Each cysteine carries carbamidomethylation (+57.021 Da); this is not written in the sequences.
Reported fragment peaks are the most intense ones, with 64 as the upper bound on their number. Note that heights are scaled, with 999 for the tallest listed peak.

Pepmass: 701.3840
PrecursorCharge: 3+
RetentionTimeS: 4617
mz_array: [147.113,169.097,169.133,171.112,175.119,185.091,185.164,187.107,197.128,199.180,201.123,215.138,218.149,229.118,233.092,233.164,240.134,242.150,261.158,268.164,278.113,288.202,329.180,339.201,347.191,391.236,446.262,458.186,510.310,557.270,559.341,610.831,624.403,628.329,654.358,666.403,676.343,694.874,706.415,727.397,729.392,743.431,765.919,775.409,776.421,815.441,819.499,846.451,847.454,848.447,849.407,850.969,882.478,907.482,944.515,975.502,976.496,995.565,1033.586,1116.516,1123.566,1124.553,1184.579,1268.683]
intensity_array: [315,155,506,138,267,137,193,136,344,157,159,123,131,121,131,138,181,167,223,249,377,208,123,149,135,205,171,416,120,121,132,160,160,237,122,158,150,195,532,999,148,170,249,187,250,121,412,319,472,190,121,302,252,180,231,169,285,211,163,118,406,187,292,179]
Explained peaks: {"y1 +K": 147.113, "y2 +A": 218.149, "y3 +E": 347.191, "y4 +V": 446.262, "y5 +I": 559.341, "y6 +F": 706.415, "y7 +I": 819.499, "y9 +DV": 1033.586, "b6": 628.329, "b7 +V": 727.397, "b12": 1184.579, "y2-NH3": 201.123, "y3-H2O": 329.180, "y14-NH3^2": 729.392, "internal AVP": 268.164, "internal PSSAD": 458.186}
Possible sequences: {"KLEGEAVPSSADVIFIVEAK": "very high"}
PTMs: none
Elemental formula: C95H156N22O31
Theoretical neutral mass: 2101.1307 Da
Precursor error: -0.2 ppm
Bond coverage: 11 of 19
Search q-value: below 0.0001
Measured neutral mass: 2101.130 Da
Apparently also in the isolation window: VSDSGNYICILTDGVHVVR [z=3] - y1 175.119, b2 187.107, y4 510.310, y6 666.403, y8 882.478, y9 995.565, y11 1268.683

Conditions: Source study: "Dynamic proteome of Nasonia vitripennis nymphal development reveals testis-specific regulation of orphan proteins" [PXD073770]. Species: Nasonia vitripennis. The protease used was trypsin. Instrument for these spectra: Q Exactive HF.